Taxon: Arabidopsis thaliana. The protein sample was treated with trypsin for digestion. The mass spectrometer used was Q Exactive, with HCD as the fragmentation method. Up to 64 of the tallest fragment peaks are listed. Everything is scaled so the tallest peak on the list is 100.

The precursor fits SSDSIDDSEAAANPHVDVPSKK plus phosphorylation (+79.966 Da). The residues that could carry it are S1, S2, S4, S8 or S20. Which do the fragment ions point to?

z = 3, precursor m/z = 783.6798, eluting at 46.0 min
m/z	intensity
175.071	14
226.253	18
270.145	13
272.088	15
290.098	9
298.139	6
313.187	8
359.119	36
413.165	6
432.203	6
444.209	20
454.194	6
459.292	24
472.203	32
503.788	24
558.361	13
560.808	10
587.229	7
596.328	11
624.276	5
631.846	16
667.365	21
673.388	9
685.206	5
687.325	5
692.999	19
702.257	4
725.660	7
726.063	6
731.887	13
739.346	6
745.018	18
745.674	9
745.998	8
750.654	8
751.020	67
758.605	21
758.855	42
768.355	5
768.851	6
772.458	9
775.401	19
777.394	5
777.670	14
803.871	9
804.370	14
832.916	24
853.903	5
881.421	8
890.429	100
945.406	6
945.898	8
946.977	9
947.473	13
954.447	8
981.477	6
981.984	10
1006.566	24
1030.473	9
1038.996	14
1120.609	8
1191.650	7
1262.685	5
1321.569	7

What is seen for b_2 at 175.071, b_3 at 290.098 and y_19^2 at 1030.473 fits S4 and does not fit S2. The modification must be on S4, not on S1, to fit b_2 at 175.071, b_3 at 290.098 and y_19^2 at 1030.473. Looking at y_15^2 at 775.401, y_16^2 at 832.916 and y_17^2 at 890.429, the match is with S4, not with S8. S4 bears the modification, and the peptide is SSDS[Phospho]IDDSEAAANPHVDVPSKK.

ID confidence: high, 99%
Labelled peaks:
b_2: 175.071
b_3-18: 272.088
b_3: 290.098
int. PSK: 313.187
b_4-98: 359.119
y_4: 459.292
b_5-98: 472.203
y_9^2: 503.788
y_5: 558.361
y_10^2: 560.808
b_6-98: 587.229
y_11^2: 596.328
y_12^2: 631.846
y_13^2: 667.365
y_6: 673.388
b_6: 685.206
b_7-98: 702.257
y_20^3: 725.660
y_14^2: 731.887
precursor-98^3: 751.020
y_7: 772.458
y_15^2: 775.401
precursor-18^3: 777.670
y_16^2: 832.916
y_17-18^2: 881.421
y_17^2: 890.429
b_19-98^2: 945.406
y_18^2: 946.977
y_18^2 13C: 947.473
y_19-98^2: 981.477
y_19-98^2 13C: 981.984
y_9: 1006.566
y_19^2: 1030.473
y_20-98^2: 1038.996
y_10: 1120.609
y_11: 1191.650
y_12: 1262.685